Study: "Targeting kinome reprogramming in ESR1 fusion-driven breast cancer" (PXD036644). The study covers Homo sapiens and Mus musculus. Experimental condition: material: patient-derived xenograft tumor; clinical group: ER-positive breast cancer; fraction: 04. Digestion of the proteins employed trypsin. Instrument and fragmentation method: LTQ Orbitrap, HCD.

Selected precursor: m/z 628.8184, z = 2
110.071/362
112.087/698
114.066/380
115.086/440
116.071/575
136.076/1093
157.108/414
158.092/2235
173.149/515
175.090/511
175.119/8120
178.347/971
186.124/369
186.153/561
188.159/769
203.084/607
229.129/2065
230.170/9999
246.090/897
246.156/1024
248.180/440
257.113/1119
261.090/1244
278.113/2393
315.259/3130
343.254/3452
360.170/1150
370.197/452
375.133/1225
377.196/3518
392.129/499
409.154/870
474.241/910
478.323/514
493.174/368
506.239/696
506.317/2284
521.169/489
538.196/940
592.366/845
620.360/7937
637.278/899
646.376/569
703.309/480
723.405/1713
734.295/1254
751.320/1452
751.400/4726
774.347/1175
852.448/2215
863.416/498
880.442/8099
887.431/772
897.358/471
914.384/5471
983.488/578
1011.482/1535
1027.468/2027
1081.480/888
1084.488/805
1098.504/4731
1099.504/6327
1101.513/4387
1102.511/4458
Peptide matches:
1) [+229.1629]-IYNMEMAR [0.99]
Modifications: a TMT 6/10/11-plex tag on the N-terminus | Molecular formula: C51[13C]4H90N13[15N]O15S2 | Theoretical neutral mass: 1255.6256 Da | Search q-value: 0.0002 | Observed mass: 1255.622 Da | Order not fixed by the main ion series: none
Labelled peaks:
175.119  y1
246.156  y2
377.196  y3
506.239  y4
637.278  y5
751.320  y6
914.384  y7
343.254  b1
506.317  b2
620.360  b3
751.400  b4
880.442  b5
1011.482  b6
157.108  y1-H2O
158.092  y1-NH3
229.129  y2-NH3
360.170  y3-NH3
734.295  y6-NH3
897.358  y7-NH3
863.416  b5-NH3
315.259  a1
478.323  a2
592.366  a3
723.405  a4
852.448  a5
983.488  a6
175.090  int. MA-CO
203.084  int. MA
246.090  int. NM
261.090  int. ME
278.113  int. YN
375.133  int. NME
392.129  int. MEM
409.154  int. YNM
538.196  int. YNME
112.087  imm. R-NH3
136.076  imm. Y
230.170  intact tag